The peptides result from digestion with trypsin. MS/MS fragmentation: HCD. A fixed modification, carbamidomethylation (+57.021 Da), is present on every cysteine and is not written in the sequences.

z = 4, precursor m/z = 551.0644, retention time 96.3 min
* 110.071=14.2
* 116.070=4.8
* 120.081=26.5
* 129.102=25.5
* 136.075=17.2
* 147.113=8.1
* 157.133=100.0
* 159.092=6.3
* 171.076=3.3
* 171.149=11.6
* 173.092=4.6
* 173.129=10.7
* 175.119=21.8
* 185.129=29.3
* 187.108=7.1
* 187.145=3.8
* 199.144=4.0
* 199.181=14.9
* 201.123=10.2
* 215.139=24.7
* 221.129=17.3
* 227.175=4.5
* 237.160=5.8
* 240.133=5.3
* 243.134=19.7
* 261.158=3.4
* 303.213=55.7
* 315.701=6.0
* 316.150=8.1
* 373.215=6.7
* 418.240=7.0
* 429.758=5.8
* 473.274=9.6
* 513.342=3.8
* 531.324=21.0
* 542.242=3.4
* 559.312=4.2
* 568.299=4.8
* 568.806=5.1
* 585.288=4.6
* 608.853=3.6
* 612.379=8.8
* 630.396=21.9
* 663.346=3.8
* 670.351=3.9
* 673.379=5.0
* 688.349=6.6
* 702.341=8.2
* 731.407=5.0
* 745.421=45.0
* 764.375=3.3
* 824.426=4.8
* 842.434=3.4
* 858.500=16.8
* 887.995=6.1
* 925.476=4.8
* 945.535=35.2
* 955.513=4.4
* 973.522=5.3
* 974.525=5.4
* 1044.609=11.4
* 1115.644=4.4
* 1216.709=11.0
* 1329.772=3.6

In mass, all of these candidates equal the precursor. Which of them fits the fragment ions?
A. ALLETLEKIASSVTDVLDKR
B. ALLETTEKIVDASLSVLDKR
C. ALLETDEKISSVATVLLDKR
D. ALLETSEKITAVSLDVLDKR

Candidate D: ALLETSEKITAVSLDVLDKR. Ion types: b and y; matched: 12 for A, 8 for B, 6 for C and 19 for D.

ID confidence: high
Ions assigned:
  157.133 a2
  303.213 y2
  745.421 y6
  945.535 y8
  185.129 b2
  215.139 internal IT
  630.396 y5
  175.119 y1
  531.324 y4
  243.134 internal LE
  858.500 y7
  199.181 internal LL-CO
  1044.609 y9
  1216.709 y11
  173.129 internal SL-CO
  201.123 internal SL
  473.274 y8++
  612.379 y5-H2O
  316.150 internal SLD
  187.108 internal VS
  418.240 y3
  373.215 y6++
  887.995 y16++
  315.701 y5++
  429.758 y7++
  173.092 internal TA
  227.175 internal LL
  1115.644 y10
  187.145 internal IT-CO
  608.853 y11++
  1329.772 y12